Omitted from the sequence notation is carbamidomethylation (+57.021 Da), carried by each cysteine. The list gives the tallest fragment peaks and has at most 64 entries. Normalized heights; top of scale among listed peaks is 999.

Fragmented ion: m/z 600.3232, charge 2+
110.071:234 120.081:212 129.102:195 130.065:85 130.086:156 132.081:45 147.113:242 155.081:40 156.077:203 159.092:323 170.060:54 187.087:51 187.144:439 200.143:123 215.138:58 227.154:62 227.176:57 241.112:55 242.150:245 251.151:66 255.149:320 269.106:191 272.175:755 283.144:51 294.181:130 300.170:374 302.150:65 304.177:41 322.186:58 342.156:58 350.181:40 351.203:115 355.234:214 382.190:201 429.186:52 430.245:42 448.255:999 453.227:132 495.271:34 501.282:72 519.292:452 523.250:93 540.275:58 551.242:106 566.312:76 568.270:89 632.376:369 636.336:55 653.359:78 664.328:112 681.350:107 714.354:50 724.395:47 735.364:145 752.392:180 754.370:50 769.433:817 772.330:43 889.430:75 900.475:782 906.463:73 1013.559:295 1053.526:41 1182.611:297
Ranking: {"WLMHLAPGFK": "99%"}
Theoretical neutral mass: 1198.6321 Da
Mass error: -0.2 ppm
Explained intensity: 70%
Bond coverage: 9 of 9
Precursor neutral mass: 1198.632 Da
Residues whose order the peaks leave open: none
Assignments:
mz,ion
147.113,y_1+
294.181,y_2+
351.203,y_3+
448.255,y_4+
519.292,y_5+
632.376,y_6+
769.433,y_7+
900.475,y_8+
1013.559,y_9+
300.170,b_2+
568.270,b_4+
681.350,b_5+
752.392,b_6+
906.463,b_8+
1053.526,b_9+
129.102,y_1-H2O+
130.086,y_1-NH3+
430.245,y_4-H2O+
272.175,a_2+
540.275,a_4+
653.359,a_5+
724.395,a_6+
155.081,internal PG
241.112,internal MH-CO
251.151,internal HL
269.106,internal MH
302.150,internal PGF
322.186,internal HLA
382.190,internal LMH
453.227,internal MHLA
495.271,internal LMHL
110.071,imm(H)
120.081,imm(F)
159.092,imm(W)

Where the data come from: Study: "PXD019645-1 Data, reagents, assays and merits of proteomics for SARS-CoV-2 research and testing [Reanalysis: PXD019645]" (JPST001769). Digestion: trypsin. Acquisition was done on Orbitrap Fusion Lumos.